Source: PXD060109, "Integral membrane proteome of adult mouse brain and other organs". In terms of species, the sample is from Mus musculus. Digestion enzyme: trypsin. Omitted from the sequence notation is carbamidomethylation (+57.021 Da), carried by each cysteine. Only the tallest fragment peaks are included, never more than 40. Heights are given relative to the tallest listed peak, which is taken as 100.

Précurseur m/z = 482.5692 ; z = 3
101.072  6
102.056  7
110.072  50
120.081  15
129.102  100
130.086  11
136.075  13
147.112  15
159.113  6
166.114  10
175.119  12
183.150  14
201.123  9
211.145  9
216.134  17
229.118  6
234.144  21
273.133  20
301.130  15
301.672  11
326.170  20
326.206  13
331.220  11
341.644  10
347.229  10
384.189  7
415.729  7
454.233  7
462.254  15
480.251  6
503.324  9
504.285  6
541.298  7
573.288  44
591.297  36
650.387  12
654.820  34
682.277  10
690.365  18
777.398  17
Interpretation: HYWEVEVGDRR
Match probability: 99%
Not ruled out: -
Modified residues: none
Calculated monoisotopic mass: 1444.6848 Da
Intensity explained: 36%
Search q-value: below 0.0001
Source protein: Isoform 2 of Butyrophilin-like protein 10 (Btnl10, Q9JK39-2)
Position in protein: 356-366
Organism: Mus musculus
Residues the ladder does not order: V5-E6, V7-D9
Peaks accounted for: 110.072 H immonium | 573.288 y9(2+) | 654.820 y10(2+) | 273.133 a2 | 301.130 b2 | 136.075 Y immonium | 175.119 y1 | 331.220 y2 | 301.672 y5(2+) | 166.114 y2(2+) | 415.729 y7(2+) | 102.056 E immonium | 480.251 y8(2+)
Probably mixed in: SKPLDQSVEDLSK [z=3] - 147.112 y1 | 216.134 b2 | 234.144 y2 | 347.229 y3 | 462.254 y4 | 541.298 b5 | 591.297 y5 | 690.365 y6 | 777.398 y7